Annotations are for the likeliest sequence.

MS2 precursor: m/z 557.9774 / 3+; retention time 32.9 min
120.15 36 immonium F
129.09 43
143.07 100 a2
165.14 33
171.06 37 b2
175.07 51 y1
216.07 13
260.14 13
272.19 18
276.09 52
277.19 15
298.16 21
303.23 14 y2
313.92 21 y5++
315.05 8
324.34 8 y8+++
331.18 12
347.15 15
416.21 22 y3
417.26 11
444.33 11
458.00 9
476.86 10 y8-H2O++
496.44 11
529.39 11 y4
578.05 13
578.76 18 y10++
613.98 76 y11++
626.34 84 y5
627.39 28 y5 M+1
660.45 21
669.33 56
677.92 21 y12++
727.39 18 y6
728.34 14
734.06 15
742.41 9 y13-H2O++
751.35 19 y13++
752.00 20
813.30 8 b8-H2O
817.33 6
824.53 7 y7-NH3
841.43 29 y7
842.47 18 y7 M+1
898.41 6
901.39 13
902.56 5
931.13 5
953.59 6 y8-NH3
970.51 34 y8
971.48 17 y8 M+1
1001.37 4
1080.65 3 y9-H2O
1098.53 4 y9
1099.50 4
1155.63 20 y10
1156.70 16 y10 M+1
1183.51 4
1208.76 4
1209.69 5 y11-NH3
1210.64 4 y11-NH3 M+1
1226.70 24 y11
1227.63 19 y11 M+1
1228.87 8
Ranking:
1) AVFQAGQENTPILKR (99%)
Monoisotopic mass: 1670.9104 Da
Order not fixed by the main ion series: A1-V2

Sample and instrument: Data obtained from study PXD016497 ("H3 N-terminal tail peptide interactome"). This one is from Xenopus laevis. The study asks why the histone variant H3.3, and in particular its serine 31, is required for Xenopus gastrulation. Biotinylated H3.3 N-terminal tail peptides (wild type, S31A, phospho-mimic S31D) were used as baits in pull-downs from interphase or mitotic Xenopus egg extracts to identify proteins attracted or repelled by the S31 change. Digested with trypsin. The fragmentation method was HCD, and the measurements were made on Orbitrap Fusion. Fragment tolerance: 0.5 m/z.